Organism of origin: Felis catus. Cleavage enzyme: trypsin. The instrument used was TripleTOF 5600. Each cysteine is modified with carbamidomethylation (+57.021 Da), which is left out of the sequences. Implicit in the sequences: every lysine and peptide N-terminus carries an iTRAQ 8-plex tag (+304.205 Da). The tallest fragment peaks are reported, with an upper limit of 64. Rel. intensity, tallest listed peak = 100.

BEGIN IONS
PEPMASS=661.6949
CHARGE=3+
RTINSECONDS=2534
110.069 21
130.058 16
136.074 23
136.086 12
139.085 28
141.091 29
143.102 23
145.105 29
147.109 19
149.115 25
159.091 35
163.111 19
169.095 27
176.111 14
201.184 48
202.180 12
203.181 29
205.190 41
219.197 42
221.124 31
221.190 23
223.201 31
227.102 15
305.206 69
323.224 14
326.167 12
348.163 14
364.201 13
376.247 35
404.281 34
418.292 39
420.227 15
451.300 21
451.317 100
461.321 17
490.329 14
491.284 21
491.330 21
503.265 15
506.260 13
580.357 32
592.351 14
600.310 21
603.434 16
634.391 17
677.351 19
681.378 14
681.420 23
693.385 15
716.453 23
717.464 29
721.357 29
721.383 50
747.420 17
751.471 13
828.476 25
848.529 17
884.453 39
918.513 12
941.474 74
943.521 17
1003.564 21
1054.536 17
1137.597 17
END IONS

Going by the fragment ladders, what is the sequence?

The neutral mass of the precursor (m/z 661.6949, 3+) is 1982.063 Da.

y series, C-terminal residue first, counted from water plus a proton (19.018):
y1 451.317: +432.299 = K(+304.21)
y2 580.357: +129.040 = E
y3 681.420: +101.063 = T
y4 828.476: +147.056 = F
From the last y ion to the whole peptide (MH+): 1154.59 = a gap (residues unknown)

b series, read from the N-terminus, starting from a proton (1.007):
b1 491.284: +490.277 = W with the terminal +304.21
b2 592.351: +101.067 = T
b3 721.383: +129.032 = E
b4 884.453: +163.070 = Y
b5 941.474: +57.021 = G

Across the two ladders, b 941.474 to the complement of y 828.476: 214.13 = possibly L/I + T

Reading, N- to C-terminus: WTEYG(214.13 Da)FTEK (unresolved stretches are given as masses).

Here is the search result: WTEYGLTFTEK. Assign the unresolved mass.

Gap 214.13 -> LT (214.132)
Total: 1982.061 Da calculated, 1982.063 Da from the precursor.

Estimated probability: 0.99
What each peak is:
ion	m/z
immonium Y	136.074
immonium W	159.091
y1	451.317
b1	491.284
y2	580.357
b2	592.351
y3	681.420
a3	693.385
b3	721.383
y4	828.476
b4	884.453
b5	941.474
b6	1054.536
b7-18	1137.597